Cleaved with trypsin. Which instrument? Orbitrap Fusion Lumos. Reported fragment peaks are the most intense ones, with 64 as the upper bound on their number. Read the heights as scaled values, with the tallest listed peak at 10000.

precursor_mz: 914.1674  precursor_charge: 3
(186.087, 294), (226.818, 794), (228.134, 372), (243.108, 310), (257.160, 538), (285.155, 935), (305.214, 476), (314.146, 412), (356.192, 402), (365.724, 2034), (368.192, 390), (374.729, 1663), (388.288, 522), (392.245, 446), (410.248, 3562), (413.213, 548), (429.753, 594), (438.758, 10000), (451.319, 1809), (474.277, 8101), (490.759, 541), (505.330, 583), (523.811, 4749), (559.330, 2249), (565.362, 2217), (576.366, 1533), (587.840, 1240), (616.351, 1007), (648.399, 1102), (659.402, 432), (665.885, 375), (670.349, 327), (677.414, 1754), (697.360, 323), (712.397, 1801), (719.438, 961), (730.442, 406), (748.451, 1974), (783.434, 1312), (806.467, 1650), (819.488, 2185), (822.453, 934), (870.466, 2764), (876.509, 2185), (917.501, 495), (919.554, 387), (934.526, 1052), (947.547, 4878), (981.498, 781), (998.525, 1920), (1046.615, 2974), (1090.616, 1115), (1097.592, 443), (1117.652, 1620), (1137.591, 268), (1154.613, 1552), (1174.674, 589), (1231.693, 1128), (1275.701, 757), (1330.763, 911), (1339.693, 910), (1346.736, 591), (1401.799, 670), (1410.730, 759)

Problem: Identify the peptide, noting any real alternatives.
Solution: (tmtpro)-SLATAAGAVAGGVAGQGVQSAM(ox)NK(tmtpro)
Posterior probability: 99%
Other possibilities: none close

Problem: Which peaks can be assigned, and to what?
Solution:
y1 451.319
y2 565.362
y3 712.397
y4 783.434
y5 870.466
y6 998.525
y7 1097.592
y8 1154.613
y10 1339.693
y10++ 670.349
y11 1410.730
b1 392.245
b2 505.330
b3 576.366
b4 677.414
b5 748.451
b6 819.488
b7 876.509
b8 947.547
b9 1046.615
b10 1117.652
b11 1174.674
b12 1231.693
b13 1330.763
b14 1401.799
y3-CH4SO 648.399
y4-CH4SO 719.438
y5-CH4SO 806.467
y6-CH4SO 934.526
y6-NH3 981.498
y6-H2O++ 490.759
y8-CH4SO 1090.616
y8-NH3 1137.591
y10-CH4SO 1275.701
y11-CH4SO 1346.736
y11-NH3++ 697.360
b4-H2O 659.402
b5-H2O 730.442
a8 919.554
internal-GQ 186.087
internal-VQ 228.134
internal-GQG 243.108
internal-QGV 285.155
internal-AGQG 314.146
internal-VAGQ 356.192
internal-QGVQ 413.213
cleaved tag 305.214

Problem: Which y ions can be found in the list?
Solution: y1, y2, y3, y4, y5, y6, y7, y8, y10 and y11.

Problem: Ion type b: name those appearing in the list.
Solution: b1, b2, b3, b4, b5, b6, b7, b8, b9, b10, b11, b12, b13 and b14.

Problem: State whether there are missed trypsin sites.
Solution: It has none.